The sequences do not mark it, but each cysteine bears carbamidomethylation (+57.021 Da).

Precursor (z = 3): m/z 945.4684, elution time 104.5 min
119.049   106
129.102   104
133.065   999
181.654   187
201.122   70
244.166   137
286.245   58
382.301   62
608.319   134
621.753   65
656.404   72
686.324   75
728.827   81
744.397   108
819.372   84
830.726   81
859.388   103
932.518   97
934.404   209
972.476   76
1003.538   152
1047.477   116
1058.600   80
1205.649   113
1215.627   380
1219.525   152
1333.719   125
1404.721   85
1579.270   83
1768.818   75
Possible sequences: {"IALM(+15.99)CDVDIDGVISTPDAPSIYDIPK": "90%"}
Chemical formula: C124H200N28O43S2 | Theoretical neutral mass: 2833.3765 Da | Precursor mass error: +2.4 ppm | Intensity explained: 37% | Cleavages seen: 8 of 25 | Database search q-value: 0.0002 | Protein match: CTP synthase (pyrG, P9WHK7) | Residues: 236-261 | Organism: Mycobacterium tuberculosis | Observed mass: 2833.383 Da
Assigned peaks:
244.17 → y2
932.52 → y8
1003.54 → y9
1215.63 → y11
608.32 → y11^2
819.37 → b7
934.40 → b8
1047.48 → b9
1219.53 → b11
129.10 → y1-18

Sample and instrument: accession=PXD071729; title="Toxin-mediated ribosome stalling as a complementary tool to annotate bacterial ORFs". The biological material was derived from Mycobacterium tuberculosis H37Rv. Proteins were cut into peptides with trypsin. Source instrument: Orbitrap Eclipse.